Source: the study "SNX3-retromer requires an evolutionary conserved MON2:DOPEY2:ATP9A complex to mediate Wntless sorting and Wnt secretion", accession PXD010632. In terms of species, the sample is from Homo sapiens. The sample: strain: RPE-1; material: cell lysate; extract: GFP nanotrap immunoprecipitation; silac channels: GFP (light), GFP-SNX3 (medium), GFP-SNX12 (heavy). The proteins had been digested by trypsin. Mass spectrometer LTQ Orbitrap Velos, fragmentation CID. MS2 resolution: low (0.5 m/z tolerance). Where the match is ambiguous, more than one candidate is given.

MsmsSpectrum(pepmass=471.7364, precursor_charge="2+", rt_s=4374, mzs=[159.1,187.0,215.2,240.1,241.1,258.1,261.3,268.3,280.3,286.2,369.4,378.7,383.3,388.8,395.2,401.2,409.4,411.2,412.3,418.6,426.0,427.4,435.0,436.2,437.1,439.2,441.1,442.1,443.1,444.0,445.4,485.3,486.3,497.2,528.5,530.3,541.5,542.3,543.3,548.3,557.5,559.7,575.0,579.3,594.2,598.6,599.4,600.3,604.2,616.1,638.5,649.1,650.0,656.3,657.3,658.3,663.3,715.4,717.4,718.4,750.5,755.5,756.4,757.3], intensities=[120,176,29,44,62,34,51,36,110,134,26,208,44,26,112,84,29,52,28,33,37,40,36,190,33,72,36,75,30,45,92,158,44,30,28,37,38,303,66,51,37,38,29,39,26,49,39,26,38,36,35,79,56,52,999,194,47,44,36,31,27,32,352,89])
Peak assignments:
280.3  y2
395.2  y3
542.3  y4
657.3  y5
756.4  y6
378.7  y6^2
187.0  b2
286.2  b3
401.2  b4
548.3  b5
663.3  b6
530.3  b5-18
159.1  a2
258.1  a3
543.3  y4+i
658.3  y5+i
757.3  y6+i
First choice: DAVDFDVR[Label:13C(6)]
ID confidence: confident
Modified residues: a heavy SILAC label on R8; Calculated monoisotopic mass: 941.4550 Da; Precursor mass error: +3.5 ppm; Matched intensity: 59%; Bonds covered: 5 of 7; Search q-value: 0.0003; Source protein: Brefeldin A-inhibited guanine nucleotide-exchange protein 1 (ARFGEF1, Q9Y6D6); Location: 1655-1662; Taxon: Homo sapiens; Measured neutral mass: 941.458 Da; Residues whose order the peaks leave open: D1-A2, V7-R8